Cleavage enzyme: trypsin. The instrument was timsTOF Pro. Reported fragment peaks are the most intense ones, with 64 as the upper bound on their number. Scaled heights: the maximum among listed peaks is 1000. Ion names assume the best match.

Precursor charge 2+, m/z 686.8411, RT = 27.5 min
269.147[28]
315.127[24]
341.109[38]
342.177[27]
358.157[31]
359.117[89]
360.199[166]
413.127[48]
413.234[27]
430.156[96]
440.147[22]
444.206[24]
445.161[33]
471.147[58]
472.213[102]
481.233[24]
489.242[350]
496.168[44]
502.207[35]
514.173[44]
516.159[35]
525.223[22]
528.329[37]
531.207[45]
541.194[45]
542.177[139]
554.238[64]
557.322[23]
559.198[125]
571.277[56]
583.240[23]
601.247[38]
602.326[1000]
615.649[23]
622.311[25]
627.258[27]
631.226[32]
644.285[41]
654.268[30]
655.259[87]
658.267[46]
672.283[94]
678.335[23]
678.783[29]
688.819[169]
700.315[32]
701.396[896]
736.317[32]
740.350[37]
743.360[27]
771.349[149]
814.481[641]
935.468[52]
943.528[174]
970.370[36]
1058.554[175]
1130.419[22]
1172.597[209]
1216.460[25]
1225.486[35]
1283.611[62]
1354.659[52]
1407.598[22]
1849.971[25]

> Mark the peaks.
602.326 = y5, 701.396 = y6, 814.481 = y7, 489.242 = y4, 1172.597 = y10, 1058.554 = y9, 943.528 = y8, 360.199 = y3, 771.349 = b7, 542.177 = b5-NH3, 559.198 = b5, 472.213 = y4-NH3, 430.156 = b4, 672.283 = b6, 359.117 = int END, 655.259 = b6-NH3, 1283.611 = y11-H2O, 413.127 = b4-NH3, 541.194 = b5-H2O, 531.207 = a5, 644.285 = a6, 341.109 = int END-H2O, 654.268 = b6-H2O, 743.360 = a7, 315.127 = b3, 678.335 = parent-NH3^2

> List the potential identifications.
{"AENDELVLENAR": "99%"}